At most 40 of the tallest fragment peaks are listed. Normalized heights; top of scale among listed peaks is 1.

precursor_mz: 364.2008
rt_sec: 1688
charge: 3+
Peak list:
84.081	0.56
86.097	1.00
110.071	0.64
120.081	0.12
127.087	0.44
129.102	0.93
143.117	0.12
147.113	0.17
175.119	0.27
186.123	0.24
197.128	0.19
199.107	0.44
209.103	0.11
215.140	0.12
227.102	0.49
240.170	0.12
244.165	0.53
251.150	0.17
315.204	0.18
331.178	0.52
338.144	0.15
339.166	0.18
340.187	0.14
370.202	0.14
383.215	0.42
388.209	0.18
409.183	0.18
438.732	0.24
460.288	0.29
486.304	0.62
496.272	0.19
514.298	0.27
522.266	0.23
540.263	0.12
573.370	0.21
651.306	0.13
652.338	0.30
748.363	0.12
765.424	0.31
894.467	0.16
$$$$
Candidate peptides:
- VPELAEHAPK (99%)
Mods: none; Matched intensity: 56%; Cleavages seen: 7 of 9; From protein: Maltokinase (RAM_13200, A0A9R0U831); Precursor neutral mass: 1089.581 Da
Peak labels:
y1	147.113
y2	244.165
y3	315.204
y6	652.338
y7	765.424
y7^2+	383.215
y8	894.467
y9^3+	331.178
b2	197.128
y1-H2O	129.102
y8-H2O^2+	438.732
int AEH	338.144
int PEL	340.187
int AEHA	409.183
int PELAE	540.263
K-NH3 immonium	84.081
L/I immonium	86.097
H immonium	110.071

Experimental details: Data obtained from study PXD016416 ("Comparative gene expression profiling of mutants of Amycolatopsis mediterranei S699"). This one is from Amycolatopsis mediterranei S699. Sample conditions: material: cells. The protein sample was treated with trypsin for digestion. The peptides were measured on Q Exactive.